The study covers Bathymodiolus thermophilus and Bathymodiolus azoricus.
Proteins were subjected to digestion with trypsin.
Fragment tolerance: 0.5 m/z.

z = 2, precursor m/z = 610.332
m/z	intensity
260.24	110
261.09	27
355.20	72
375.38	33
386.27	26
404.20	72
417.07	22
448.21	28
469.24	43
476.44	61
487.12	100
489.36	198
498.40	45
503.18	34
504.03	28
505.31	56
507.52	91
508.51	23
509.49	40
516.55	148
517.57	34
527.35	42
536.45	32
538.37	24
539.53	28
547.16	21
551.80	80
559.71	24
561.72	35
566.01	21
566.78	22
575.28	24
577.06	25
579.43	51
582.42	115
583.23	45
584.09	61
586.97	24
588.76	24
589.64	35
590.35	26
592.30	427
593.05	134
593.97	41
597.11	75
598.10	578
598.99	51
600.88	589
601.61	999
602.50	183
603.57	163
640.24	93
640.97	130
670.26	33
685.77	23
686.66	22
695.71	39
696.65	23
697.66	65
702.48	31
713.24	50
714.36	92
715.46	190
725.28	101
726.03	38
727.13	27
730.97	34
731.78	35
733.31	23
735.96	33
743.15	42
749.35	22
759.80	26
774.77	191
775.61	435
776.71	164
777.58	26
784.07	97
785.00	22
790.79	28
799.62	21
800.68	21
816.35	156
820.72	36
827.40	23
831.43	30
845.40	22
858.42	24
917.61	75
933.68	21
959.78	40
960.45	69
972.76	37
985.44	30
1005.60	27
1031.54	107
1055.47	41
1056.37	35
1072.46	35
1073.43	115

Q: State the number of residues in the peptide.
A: A total of 11 residues.

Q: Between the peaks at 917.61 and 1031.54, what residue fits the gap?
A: Between the peaks lies a gap of 113.93, matching asparagine (N), for which the residue mass is 114.04.

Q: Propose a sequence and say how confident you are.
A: STNTTLLNDIK
How sure: 99%

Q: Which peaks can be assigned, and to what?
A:
- y2, 260.24
- y3, 375.38
- y4, 489.36
- y6, 715.46
- y7, 816.35
- y8, 917.61
- y9, 1031.54
- y9++, 516.55
- b4, 404.20
- b5, 505.31
- b8, 845.40
- b9, 960.45
- b10, 1073.43
- y9-H2O++, 507.52
- b4-H2O, 386.27
- b5-H2O, 487.12
- b7-NH3, 714.36
- b8-H2O, 827.40
- b10-H2O, 1055.47
- precursor-H2O++, 601.61

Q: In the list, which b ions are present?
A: b4, b5, b8, b9 and b10.